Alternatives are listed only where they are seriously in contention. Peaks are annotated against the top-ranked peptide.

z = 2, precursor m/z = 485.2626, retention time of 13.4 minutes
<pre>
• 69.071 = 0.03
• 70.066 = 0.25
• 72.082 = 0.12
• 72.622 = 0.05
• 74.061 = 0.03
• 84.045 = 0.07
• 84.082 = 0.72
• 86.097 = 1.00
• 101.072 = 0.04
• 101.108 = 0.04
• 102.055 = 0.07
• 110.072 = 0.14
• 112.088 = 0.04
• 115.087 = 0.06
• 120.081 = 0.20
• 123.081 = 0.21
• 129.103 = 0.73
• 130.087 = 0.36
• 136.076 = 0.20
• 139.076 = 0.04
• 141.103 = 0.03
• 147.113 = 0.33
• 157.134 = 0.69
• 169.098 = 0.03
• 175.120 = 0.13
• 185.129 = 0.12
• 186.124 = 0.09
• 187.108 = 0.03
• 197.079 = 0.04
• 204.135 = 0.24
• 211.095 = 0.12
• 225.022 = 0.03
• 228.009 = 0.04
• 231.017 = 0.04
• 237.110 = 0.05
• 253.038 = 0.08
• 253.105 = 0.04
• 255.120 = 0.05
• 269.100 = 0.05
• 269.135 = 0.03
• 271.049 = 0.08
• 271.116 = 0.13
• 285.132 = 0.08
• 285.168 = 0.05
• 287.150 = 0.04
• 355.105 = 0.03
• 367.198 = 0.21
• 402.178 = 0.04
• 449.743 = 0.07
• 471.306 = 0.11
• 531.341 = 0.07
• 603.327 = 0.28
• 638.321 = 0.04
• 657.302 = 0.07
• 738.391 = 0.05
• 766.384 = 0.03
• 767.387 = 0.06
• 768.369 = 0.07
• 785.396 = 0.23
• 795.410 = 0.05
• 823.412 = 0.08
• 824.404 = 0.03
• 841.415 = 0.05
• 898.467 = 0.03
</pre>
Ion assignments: 147.113 = y1+ +K, 204.135 = y2+ +G, 367.198 = y3+ +Y, 638.321 = y5+ +RD, 785.396 = y6+ +F, 449.743 = y7++ +L, 185.129 = b2+ +AL, 603.327 = b5+ +FRD, 766.384 = b6+ +Y, 823.412 = b7+ +G, 129.103 = y1-H2O+, 130.087 = y1-NH3+, 186.124 = y2-H2O+, 187.108 = y2-NH3+, 767.387 = y6-H2O+, 768.369 = y6-NH3+, 157.134 = a2+, 738.391 = a6+, 84.082 = imm K-NH3, 86.097 = imm L/I, 101.108 = imm K, 112.088 = imm R-NH3, 120.081 = imm F, 136.076 = imm Y
Matches:
1. ALFRDYGK, 99%
Formula: C45H68N12O12
Calculated monoisotopic mass: 968.5080 Da
Mass error: +2.8 ppm
Explained intensity: 69%
Bonds covered: 6 of 7
Termini: one end was not made by the enzyme
Order not shown by the fragments: R4-D5

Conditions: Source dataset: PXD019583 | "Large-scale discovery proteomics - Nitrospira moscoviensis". Origin (species): Nitrospira moscoviensis. Conditions of this sample: strain: M-1; genome: NZ_CP011801.1; material: cells; medium: NOB mineral salts medium with nitrite; setting: membrane bioreactor, steady state; extract: membrane protein fraction (DDM solubilised). The proteins had been digested by trypsin. The mass spectrometer used for acquisition was Q Exactive.